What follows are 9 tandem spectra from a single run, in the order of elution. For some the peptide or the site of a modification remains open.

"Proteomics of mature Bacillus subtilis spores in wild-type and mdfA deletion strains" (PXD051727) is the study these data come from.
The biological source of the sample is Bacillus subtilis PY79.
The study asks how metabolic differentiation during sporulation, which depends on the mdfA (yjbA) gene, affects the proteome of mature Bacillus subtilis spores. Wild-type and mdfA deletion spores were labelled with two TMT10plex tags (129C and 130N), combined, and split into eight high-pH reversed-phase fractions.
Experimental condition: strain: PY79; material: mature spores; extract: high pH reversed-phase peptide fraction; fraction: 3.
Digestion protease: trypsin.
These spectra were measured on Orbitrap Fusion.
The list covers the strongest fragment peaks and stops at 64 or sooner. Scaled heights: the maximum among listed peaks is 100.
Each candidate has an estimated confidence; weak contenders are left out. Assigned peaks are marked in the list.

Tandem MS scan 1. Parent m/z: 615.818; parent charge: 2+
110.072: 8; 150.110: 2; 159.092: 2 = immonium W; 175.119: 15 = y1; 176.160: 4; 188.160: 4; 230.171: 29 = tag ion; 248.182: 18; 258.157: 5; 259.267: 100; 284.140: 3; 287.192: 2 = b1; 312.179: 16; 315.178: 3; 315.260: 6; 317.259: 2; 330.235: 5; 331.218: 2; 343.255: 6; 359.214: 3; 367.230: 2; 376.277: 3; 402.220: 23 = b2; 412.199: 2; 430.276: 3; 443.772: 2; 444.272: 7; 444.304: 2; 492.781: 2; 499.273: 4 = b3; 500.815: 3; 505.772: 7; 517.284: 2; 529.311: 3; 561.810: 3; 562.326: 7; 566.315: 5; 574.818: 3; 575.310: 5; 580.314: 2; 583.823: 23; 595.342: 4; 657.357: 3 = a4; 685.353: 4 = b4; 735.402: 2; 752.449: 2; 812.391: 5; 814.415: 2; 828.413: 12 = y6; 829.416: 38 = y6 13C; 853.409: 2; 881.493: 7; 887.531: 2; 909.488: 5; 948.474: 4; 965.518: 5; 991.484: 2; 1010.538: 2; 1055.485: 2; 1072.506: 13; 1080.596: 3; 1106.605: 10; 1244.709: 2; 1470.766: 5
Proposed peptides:
1. (tmt)-GDPWQNQR as its M+1 isotope - tentative, 55%

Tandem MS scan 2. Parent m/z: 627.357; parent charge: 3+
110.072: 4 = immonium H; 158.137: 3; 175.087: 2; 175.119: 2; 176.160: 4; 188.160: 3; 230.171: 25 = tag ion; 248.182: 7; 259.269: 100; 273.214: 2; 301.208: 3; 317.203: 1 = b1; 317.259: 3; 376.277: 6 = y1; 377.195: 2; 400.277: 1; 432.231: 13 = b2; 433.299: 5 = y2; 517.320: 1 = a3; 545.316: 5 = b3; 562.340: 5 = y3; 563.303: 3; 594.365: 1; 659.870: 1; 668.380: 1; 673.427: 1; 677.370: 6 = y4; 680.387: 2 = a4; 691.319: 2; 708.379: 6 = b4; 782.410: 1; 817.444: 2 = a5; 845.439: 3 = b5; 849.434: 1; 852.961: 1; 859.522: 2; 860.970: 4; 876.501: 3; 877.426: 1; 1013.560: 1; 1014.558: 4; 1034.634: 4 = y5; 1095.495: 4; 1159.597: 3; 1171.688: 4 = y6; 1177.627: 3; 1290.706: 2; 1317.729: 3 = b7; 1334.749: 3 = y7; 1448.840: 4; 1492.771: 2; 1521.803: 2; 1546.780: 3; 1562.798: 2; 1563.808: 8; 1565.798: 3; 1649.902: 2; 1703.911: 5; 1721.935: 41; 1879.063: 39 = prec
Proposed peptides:
1. (tmt)-SDIYHK(tmt)DEGK(tmt) as its M+1 isotope - firm, 99%
Molecular formula: C75[13C]12H138N17[15N]3O25 | Theoretical neutral mass: 1878.0456 Da | Protein match: Putative acetyltransferase YjbC (yjbC, O31601) | Position in protein: 30-39

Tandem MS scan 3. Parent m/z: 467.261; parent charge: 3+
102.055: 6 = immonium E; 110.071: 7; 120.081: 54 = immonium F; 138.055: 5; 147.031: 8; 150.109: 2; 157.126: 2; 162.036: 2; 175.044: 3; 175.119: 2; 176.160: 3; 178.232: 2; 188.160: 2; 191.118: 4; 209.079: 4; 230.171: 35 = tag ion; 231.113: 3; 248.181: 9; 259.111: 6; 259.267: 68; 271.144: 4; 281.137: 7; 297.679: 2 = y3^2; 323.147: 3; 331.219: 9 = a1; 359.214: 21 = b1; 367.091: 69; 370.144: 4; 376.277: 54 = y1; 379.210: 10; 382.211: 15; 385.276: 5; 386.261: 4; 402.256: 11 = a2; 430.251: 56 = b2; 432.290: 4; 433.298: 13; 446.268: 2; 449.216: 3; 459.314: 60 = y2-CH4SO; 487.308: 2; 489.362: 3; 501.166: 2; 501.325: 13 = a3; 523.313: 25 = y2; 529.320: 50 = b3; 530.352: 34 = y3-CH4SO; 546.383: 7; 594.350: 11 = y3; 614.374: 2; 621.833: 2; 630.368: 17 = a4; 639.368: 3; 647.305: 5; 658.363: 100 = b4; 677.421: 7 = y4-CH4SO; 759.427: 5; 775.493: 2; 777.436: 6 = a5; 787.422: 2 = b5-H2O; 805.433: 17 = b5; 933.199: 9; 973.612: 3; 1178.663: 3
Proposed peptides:
1. (tmt)-EAVEFAM(ox)K(tmt) as its M+1 isotope - firm, 99%
Molecular formula: C57[13C]8H105N11[15N]2O18S | Theoretical neutral mass: 1397.7630 Da | Protein match: Aspartyl/glutamyl-tRNA(Asn/Gln) amidotransferase subunit B (gatB, O30509) | Position in protein: 54-61

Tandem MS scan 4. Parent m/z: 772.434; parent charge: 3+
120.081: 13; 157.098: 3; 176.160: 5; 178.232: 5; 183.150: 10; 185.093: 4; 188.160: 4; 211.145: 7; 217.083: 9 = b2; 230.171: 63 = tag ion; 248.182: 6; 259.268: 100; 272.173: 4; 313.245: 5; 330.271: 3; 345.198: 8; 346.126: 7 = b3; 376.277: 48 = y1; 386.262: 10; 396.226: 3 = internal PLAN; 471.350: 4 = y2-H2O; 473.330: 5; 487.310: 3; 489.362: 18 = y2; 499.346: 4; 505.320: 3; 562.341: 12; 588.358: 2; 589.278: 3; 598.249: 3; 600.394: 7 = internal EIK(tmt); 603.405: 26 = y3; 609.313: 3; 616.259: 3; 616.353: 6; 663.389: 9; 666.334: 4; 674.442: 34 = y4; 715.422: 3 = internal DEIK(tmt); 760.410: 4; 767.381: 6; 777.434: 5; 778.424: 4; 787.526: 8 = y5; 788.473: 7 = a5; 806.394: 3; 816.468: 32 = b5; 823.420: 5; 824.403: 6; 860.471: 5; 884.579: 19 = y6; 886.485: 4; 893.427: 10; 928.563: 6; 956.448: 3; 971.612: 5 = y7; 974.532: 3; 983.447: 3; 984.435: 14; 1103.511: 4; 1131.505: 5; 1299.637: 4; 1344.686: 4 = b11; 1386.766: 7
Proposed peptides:
1. TDEIK(tmt)PSGTGESPLANIK(tmt) - firm, 99%
Molecular formula: C95[13C]8H173N23[15N]2O34 | Theoretical neutral mass: 2314.2786 Da | Protein match: Leucine--tRNA ligase (leuS, P36430) | Position in protein: 452-469

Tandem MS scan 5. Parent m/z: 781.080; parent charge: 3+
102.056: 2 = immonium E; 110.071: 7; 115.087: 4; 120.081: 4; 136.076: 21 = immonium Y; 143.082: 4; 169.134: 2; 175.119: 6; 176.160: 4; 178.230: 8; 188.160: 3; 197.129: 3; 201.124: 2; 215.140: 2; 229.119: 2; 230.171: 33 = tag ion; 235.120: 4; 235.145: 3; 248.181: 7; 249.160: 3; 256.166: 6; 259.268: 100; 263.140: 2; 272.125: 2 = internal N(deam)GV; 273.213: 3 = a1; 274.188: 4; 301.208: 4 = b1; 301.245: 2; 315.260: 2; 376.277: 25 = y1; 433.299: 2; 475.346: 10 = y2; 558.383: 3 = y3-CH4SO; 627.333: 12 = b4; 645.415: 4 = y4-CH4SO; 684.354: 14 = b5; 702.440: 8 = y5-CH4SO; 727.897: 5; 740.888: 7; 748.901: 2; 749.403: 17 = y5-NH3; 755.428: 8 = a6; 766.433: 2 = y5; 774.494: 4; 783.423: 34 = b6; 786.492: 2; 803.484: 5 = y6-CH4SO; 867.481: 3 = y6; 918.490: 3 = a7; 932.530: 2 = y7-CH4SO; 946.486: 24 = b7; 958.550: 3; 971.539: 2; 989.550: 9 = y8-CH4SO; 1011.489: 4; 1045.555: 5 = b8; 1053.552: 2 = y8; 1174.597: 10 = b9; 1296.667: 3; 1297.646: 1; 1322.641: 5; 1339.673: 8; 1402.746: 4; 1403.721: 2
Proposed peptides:
1. (tmt)-APNN(deam)GVYVEIGETGSM(ox)VK(tmt) as its M+1 isotope - tentative, 60%
2. (tmt)-APN(deam)NGVYVEIGETGSM(ox)VK(tmt) as its M+1 isotope - speculative, 5%

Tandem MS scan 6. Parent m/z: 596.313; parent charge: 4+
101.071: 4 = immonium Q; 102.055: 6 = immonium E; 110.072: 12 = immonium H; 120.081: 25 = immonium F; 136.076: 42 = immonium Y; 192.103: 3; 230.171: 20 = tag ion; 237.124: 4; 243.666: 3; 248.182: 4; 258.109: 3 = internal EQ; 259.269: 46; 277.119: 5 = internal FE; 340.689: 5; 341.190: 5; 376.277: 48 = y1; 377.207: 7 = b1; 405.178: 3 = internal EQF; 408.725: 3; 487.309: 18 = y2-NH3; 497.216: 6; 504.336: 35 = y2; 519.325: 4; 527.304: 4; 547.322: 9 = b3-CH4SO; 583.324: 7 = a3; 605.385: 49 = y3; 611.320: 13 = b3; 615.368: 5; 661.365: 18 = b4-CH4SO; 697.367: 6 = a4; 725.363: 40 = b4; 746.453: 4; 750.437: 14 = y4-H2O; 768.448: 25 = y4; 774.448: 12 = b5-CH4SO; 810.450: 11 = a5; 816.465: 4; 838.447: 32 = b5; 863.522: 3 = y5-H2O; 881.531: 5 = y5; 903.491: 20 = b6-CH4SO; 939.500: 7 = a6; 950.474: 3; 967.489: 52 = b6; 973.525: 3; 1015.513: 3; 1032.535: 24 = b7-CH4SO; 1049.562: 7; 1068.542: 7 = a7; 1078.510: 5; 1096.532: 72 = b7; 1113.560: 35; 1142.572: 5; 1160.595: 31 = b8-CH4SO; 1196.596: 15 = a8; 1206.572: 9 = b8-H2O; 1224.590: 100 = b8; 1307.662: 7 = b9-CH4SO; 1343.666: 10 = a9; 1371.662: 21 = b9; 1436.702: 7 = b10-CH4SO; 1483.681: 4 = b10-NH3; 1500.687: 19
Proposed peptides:
1. (tmt)-M(ox)PHNLEEQFEIYTQK(tmt) as its M+1 isotope - firm, 99%
Molecular formula: C101[13C]8H167N23[15N]2O32S | Theoretical neutral mass: 2380.2139 Da | Protein match: Pyruvate dehydrogenase E1 component subunit alpha (pdhA, P21881) | Position in protein: 354-368

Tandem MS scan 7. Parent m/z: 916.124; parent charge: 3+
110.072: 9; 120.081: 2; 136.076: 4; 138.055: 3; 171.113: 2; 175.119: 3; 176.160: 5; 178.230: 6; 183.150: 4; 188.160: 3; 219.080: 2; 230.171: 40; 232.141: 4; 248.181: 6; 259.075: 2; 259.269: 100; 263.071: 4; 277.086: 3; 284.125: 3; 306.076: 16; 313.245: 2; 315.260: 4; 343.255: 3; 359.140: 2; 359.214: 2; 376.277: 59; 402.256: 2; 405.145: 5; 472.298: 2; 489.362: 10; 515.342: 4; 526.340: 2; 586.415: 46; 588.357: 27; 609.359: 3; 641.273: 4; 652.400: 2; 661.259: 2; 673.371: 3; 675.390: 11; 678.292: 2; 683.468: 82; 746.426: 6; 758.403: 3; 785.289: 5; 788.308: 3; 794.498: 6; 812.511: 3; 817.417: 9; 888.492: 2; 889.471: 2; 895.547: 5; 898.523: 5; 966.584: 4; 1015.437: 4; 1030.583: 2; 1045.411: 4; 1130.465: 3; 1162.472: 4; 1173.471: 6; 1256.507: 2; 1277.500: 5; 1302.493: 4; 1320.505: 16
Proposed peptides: none found

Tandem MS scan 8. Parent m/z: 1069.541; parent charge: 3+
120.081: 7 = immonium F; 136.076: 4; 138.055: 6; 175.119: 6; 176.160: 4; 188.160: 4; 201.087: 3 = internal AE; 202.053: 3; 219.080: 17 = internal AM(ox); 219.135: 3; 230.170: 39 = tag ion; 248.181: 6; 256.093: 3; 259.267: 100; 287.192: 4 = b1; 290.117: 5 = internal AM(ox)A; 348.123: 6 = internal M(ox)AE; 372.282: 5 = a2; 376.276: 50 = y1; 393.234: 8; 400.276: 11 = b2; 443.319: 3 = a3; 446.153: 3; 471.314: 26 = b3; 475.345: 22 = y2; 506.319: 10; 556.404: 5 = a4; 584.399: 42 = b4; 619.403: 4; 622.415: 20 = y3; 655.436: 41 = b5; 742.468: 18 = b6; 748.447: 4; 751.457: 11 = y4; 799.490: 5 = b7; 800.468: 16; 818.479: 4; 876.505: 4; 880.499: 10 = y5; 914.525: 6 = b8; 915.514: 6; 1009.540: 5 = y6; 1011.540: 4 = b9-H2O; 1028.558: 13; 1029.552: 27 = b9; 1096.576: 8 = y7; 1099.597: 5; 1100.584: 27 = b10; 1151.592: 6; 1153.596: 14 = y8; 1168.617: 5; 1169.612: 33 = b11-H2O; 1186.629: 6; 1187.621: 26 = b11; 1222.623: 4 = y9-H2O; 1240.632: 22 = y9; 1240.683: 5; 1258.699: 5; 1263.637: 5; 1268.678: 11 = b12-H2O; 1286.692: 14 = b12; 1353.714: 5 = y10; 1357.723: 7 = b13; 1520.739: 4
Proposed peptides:
1. (tmt)-GIAIASGN(deam)DASVAM(ox)AEFISGSEEEFVK(tmt) as its M+2 isotope - good, 90%
Molecular formula: C134[13C]8H224N30[15N]2O49S | Theoretical neutral mass: 3203.5950 Da | Protein match: D-alanyl-D-alanine carboxypeptidase DacF (dacF, P38422) | Position in protein: 119-145

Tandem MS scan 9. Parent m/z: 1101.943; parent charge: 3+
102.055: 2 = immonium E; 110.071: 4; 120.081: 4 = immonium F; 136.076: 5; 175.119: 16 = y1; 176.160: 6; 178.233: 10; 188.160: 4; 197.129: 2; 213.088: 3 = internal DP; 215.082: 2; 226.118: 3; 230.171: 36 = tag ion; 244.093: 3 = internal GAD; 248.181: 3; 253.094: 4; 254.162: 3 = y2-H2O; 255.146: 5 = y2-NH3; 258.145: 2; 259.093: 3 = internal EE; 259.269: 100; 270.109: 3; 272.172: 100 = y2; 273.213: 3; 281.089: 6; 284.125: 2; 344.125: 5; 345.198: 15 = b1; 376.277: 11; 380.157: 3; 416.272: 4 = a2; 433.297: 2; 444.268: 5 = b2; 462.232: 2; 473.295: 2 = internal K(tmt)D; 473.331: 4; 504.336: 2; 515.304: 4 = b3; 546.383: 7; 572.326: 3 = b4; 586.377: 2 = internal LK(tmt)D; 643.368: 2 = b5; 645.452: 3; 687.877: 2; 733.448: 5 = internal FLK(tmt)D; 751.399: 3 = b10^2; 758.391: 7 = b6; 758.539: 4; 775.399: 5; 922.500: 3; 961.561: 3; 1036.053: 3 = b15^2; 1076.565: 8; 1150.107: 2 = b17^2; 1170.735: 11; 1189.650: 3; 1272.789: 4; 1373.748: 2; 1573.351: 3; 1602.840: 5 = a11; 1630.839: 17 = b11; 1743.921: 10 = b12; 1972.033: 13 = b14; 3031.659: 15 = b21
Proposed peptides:
1. (tmt)-DVAGADEEK(tmt)QELVEVVEFLK(tmt)DPR as its M+1 isotope - firm, 99%
Molecular formula: C138[13C]12H243N32[15N]3O47 | Theoretical neutral mass: 3301.8014 Da | Protein match: ATP-dependent zinc metalloprotease FtsH (ftsH, P37476) | Position in protein: 162-184